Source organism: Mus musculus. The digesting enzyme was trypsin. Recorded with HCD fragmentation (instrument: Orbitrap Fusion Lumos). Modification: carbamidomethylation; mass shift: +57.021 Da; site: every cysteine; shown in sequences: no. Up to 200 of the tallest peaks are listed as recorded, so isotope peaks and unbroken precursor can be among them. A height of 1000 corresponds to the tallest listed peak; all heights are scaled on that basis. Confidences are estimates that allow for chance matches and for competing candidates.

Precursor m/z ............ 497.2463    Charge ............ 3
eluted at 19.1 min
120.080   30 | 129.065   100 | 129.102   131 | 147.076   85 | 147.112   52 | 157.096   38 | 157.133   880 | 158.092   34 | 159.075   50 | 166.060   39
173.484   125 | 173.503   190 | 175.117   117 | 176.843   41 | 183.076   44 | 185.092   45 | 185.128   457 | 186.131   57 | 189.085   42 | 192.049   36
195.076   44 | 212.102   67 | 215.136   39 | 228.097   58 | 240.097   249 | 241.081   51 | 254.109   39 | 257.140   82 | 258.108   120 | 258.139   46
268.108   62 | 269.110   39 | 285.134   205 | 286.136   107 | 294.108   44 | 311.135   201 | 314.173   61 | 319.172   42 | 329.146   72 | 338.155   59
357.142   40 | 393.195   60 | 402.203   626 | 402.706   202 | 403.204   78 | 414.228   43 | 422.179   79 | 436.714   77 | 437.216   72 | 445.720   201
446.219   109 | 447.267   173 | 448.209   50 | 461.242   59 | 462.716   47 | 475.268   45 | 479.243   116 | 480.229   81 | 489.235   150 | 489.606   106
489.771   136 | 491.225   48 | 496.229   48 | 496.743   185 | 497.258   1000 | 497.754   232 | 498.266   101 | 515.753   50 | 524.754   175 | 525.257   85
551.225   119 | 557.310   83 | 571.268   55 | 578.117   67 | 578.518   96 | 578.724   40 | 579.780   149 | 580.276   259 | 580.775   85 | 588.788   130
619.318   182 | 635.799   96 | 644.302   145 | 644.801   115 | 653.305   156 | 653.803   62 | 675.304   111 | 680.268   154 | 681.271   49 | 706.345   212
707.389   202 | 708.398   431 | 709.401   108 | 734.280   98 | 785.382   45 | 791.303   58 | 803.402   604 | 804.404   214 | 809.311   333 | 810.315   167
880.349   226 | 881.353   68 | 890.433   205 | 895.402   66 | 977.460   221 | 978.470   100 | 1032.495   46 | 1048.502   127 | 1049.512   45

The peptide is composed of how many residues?
The peptide has 15 residues.

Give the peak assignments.
m/z 147.112: y1
m/z 447.267: y4
m/z 619.318: y6
m/z 706.345: y7
m/z 803.402: y8
m/z 402.203: y8 2+
m/z 890.433: y9
m/z 445.720: y9 2+
m/z 977.460: y10
m/z 489.235: y10 2+
m/z 1048.502: y11
m/z 524.754: y11 2+
m/z 588.788: y12 2+
m/z 653.305: y13 2+
m/z 185.128: b2
m/z 314.173: b3
m/z 129.102: y1-H2O
m/z 785.382: y8-H2O
m/z 393.195: y8-H2O 2+
m/z 436.714: y9-H2O 2+
m/z 480.229: y10-H2O 2+
m/z 515.753: y11-H2O 2+
m/z 579.780: y12-H2O 2+
m/z 580.276: y12-NH3 2+
m/z 644.302: y13-H2O 2+
m/z 157.133: a2
m/z 157.096: internal-SP-CO
m/z 159.075: internal-AS
m/z 185.092: internal-SP
m/z 240.097: internal-EQ-H2O
m/z 258.108: internal-EQ
m/z 311.135: internal-EQA-H2O
m/z 329.146: internal-EQA
m/z 357.142: internal-PSGN(+0.98)
m/z 186.131: b2 isotope
m/z 402.706: y8 2+ isotope
m/z 403.204: y8 2+ 2nd isotope
m/z 437.216: y9-H2O 2+ isotope
m/z 446.219: y9 2+ isotope
m/z 525.257: y11 2+ isotope
m/z 580.775: y12-NH3 2+ isotope
m/z 644.801: y13-H2O 2+ isotope
m/z 653.803: y13 2+ isotope
m/z 804.404: y8 isotope
m/z 978.470: y10 isotope
m/z 1049.512: y11 isotope

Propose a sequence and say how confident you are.
ALEQASSPSGN(+0.98)GSRK
Match probability: 98%
Runners-up: none close